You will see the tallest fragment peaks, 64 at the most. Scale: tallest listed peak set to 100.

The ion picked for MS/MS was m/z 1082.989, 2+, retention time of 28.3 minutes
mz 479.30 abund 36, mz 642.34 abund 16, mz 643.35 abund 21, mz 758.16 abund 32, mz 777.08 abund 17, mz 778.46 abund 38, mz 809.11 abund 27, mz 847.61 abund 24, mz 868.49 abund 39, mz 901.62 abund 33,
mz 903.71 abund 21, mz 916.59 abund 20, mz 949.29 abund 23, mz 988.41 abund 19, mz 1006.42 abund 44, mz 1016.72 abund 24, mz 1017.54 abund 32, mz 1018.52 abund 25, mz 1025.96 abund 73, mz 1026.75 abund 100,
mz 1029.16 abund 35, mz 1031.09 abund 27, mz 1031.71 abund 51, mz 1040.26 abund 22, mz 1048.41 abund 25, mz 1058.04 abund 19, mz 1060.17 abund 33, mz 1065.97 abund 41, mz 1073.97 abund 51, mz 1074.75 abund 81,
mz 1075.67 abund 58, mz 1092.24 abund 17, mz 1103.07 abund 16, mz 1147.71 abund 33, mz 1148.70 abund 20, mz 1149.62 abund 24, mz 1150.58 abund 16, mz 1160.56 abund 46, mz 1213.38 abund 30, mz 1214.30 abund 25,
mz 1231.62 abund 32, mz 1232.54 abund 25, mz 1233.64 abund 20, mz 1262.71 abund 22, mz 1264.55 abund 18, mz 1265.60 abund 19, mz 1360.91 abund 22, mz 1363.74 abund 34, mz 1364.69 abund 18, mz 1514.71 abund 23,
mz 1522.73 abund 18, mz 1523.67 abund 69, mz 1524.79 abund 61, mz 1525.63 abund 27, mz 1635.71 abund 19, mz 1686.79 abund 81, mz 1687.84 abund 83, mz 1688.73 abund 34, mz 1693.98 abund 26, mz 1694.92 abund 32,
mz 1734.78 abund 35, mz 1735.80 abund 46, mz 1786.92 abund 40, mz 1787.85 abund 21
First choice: GGHQVYC(+57.02)TDMDEEIVNAVK
Certainty: 0.99
PTMs: carbamidomethylation on C7 | Molecular formula: C90H141N25O33S2 | Measured neutral mass: 2163.963 Da | Residues whose order the peaks leave open: H3-V5, N16-K19
Labelled peaks: 643.35 is y6, 901.62 is y8, 1016.72 is y9, 1147.71 is y10, 1262.71 is y11, 1363.74 is y12, 1523.67 is y13, 1686.79 is y14, 1025.96 is y17^2, 479.30 is b5, 642.34 is b6, 1149.62 is b10, 1264.55 is b11, 1522.73 is b13, 1635.71 is b14, 1734.78 is b15, 1073.97 is precursor-18^2, 1148.70 is y10 M+1, 1150.58 is b10 M+1, 1364.69 is y12 M+1, 1524.79 is y13 M+1, 1687.84 is y14 M+1, 1735.80 is b15 M+1

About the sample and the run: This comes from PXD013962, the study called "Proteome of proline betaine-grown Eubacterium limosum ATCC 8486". The sample derives from Eubacterium limosum. Experimental condition: strain: ATCC 8486; material: cells; medium: defined medium with 50 mM proline betaine; treatment: growth substrate proline betaine. Protease for the digest: trypsin. Measured on Orbitrap Fusion. Low-resolution MS/MS; allow 0.5 m/z on fragment masses.